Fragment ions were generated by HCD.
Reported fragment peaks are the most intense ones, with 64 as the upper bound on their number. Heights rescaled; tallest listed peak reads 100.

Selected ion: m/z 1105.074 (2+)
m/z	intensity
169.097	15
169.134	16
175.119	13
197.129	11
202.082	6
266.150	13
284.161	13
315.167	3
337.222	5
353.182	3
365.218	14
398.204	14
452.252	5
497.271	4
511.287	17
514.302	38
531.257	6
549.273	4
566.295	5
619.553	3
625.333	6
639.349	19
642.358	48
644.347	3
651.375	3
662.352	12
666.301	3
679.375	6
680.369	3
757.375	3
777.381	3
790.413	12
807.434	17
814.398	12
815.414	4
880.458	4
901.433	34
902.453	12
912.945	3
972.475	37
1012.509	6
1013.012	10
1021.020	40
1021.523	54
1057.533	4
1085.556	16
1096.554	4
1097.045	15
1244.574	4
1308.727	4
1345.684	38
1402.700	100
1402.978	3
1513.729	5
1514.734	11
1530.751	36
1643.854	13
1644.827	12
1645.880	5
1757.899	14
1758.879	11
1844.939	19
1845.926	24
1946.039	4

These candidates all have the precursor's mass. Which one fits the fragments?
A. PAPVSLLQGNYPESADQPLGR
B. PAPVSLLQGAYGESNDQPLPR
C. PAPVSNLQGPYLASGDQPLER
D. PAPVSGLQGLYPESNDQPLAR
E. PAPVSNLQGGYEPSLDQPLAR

C fits best. b and y ions that find a matching peak: 10 for A, 9 for B, 22 for C, 10 for D and 15 for E.

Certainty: 90%
Explained peaks:
1402.700: y13
1021.523: y19++ isotope
642.358: y5
1021.020: y19++
1345.684: y12
514.302: y4
972.475: y9
1530.751: y14
901.433: y8
1844.939: y17
639.349: internal PVSNLQ
511.287: internal PVSNL
807.434: b8
169.134: internal PV-CO
1085.556: y10
169.097: b2
398.204: internal PVSN
365.218: b4
1757.899: y16
266.150: b3
284.161: internal PVS
1643.854: y15
175.119: y1
790.413: b8-NH3
662.352: b7-NH3
814.398: y7
197.129: internal PV
1013.012: y19-NH3++ isotope
679.375: b7
625.333: y5-NH3
1012.509: y19-NH3++
202.082: internal SN
566.295: b6
337.222: a4
1513.729: y14-NH3
452.252: b5
1096.554: parent-NH3++
549.273: b6-NH3
497.271: y4-NH3
757.375: y6
315.167: internal SNL